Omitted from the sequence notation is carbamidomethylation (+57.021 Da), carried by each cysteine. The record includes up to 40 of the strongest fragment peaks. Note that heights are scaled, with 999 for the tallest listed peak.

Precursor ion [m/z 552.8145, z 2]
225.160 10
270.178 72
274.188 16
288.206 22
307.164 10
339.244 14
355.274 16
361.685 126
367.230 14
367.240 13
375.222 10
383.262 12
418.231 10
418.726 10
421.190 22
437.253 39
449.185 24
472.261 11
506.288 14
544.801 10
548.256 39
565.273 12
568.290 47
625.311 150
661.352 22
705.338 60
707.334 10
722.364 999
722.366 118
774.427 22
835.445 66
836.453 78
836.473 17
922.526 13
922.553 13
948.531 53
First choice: GVLLPGMYVR
Probability correct: 99%
Modifications: none | Formula: C51H85N13O12S | Calculated monoisotopic mass: 1103.6161 Da | Precursor mass error: -1.5 ppm | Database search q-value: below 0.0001 | From protein: Periplasmic multidrug efflux lipoprotein (CCNA_00851, A0A0H3C5Q7) | Location: 286-295 | Residues whose order the peaks leave open: G1-V2, V9-R10
Ions assigned: 270.18 = b3 | 274.19 = y2 | 361.69 = y6²⁺ | 383.26 = b4 | 418.23 = y7²⁺ | 437.25 = y3 | 449.19 = PGMY internal | 548.26 = PGMYV internal | 568.29 = y4 | 625.31 = y5 | 705.34 = y6-NH3 | 722.37 = y6 | 835.45 = y7 | 948.53 = y8

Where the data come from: Origin (species): Caulobacter vibrioides NA1000. The sample: strain: NA1000; material: whole cells. Digestion protease: trypsin. The data come from timsTOF Pro.